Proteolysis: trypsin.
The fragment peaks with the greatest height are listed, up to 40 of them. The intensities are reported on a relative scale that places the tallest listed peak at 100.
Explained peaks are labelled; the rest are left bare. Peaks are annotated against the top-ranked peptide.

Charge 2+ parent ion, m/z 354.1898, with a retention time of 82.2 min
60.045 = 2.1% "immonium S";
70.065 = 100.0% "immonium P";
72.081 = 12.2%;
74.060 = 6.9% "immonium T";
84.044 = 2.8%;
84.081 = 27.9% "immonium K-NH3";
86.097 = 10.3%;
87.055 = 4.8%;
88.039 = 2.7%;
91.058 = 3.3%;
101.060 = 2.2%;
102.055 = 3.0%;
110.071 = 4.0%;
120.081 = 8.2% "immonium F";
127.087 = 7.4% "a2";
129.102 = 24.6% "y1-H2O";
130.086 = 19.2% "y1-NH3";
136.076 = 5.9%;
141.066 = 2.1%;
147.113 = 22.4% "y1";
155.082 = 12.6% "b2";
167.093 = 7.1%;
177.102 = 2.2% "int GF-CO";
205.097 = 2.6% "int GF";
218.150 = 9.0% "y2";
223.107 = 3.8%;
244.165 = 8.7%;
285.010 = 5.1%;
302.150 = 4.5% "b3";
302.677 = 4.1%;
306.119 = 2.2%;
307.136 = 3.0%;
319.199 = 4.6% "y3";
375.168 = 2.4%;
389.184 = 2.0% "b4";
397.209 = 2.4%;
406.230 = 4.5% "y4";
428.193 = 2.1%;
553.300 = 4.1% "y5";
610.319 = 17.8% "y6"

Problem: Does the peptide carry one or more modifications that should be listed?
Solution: No reportable modification.

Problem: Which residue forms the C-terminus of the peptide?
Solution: It is lysine (K).

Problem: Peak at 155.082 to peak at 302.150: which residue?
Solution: Gap 147.068: phenylalanine (F), residue mass 147.068.

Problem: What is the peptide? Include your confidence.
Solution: PGFSTAK - 99%

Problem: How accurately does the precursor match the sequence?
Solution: theoretical_mz=354.1898; error=+0.1 ppm.

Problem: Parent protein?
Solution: Sensor histidine kinase CheAY (cheAY, O25153, Helicobacter pylori), residues 465 to 471.

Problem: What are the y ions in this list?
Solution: y1, y2, y3, y4, y5 and y6.